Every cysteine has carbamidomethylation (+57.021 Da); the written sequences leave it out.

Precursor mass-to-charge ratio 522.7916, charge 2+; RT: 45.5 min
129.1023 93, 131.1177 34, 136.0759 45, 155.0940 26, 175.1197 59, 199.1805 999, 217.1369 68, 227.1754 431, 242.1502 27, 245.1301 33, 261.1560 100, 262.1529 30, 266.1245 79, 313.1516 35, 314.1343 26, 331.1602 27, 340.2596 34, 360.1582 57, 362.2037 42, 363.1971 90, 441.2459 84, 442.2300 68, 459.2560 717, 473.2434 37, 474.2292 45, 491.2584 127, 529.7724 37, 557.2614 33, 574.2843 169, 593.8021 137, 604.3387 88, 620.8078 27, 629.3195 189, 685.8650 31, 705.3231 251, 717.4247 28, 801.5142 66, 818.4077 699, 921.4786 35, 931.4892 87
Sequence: IIIMDPTNK, very high, 99%
Elemental formula: C46H81N11O14S
Calculated mass: 1043.5685 Da
Cleavages seen: 7 of 8
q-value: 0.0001
Protein match: Complement C3 (LOC127354389, A0A8C4HN87)
Protein's organism: Dicentrarchus labrax
Fragment assignments: a2 199.1805; y4 459.2560; y7 818.4077; b2 227.1754; y6 705.3231; y5 574.2843; y2 261.1560; y1-H2O 129.1023; y8 931.4892; y4-H2O 441.2459; y4-NH3 442.2300; IM-CO internal 217.1369; IMD internal 360.1582; y3 362.2037; IIMD internal 473.2434; PTN internal 313.1516; b3 340.2596; IM internal 245.1301; y5-NH3 557.2614; DPT internal 314.1343

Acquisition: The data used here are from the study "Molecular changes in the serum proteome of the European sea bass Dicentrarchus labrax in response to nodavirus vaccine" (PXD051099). The sample was obtained from Dicentrarchus labrax. Protein digestion was performed with trypsin. Note that the instrument was Orbitrap Exploris 480.